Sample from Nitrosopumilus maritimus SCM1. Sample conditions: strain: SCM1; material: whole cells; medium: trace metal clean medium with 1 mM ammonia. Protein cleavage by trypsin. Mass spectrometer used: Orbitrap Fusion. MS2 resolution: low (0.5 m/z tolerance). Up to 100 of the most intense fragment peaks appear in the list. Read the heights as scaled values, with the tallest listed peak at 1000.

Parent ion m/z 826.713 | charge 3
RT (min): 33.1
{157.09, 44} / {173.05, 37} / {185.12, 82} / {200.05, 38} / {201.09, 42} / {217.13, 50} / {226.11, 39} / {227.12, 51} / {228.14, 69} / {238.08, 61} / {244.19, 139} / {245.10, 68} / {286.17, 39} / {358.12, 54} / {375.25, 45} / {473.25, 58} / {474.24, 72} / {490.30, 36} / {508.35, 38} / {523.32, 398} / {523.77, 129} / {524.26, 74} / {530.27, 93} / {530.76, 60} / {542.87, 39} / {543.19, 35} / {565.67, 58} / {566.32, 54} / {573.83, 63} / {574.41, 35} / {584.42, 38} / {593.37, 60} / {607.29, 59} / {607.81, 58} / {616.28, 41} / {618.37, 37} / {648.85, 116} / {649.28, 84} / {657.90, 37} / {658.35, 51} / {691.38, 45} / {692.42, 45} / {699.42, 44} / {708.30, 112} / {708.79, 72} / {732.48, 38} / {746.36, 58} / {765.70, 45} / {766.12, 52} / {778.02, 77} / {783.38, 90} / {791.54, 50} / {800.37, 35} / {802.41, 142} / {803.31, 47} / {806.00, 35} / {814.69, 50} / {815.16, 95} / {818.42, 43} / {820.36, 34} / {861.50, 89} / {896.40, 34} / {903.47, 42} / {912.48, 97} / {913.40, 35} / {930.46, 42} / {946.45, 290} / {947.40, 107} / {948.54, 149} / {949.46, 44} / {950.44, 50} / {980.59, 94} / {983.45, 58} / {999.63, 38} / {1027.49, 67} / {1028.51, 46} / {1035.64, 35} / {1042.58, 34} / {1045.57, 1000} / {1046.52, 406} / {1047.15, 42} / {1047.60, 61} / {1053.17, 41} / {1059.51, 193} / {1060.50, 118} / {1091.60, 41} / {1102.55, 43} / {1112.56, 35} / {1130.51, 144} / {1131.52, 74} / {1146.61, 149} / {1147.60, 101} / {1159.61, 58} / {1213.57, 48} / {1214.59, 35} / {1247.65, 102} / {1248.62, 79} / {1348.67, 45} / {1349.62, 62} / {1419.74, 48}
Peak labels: 1045.57 y9, 1046.52 y9 isotope, 523.32 y9++, 946.45 b7, 1059.51 b8, 1146.61 y10, 948.54 y8, 1130.51 b9, 244.19 y2, 1060.50 b8 isotope, 708.30 b12-H2O++, 947.40 b7 isotope, 1247.65 y11, 1147.60 y10 isotope, 530.27 b8++, 783.38 b6, 861.50 y7, 1248.62 y11 isotope, 1131.52 b9 isotope, 573.83 y10++, 746.36 y6, 1419.74 y13, 1213.57 b10-H2O, 1348.67 y12, 949.46 y8 isotope, 1053.17 y18++, 1112.56 b9-H2O, 1214.59 b10-H2O isotope
Ranking:
- FPEMDYYLATTTPSDENMKPK (confidence 98%)
Elemental formula: C110H164N24O37S2 | Cleavages seen: 12 of 20 | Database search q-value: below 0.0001 | Protein match: Glyoxalase/bleomycin resistance protein/dioxygenase (Nmar_1463, A9A3U7) | Location: 32-52 | Organism: Nitrosopumilus maritimus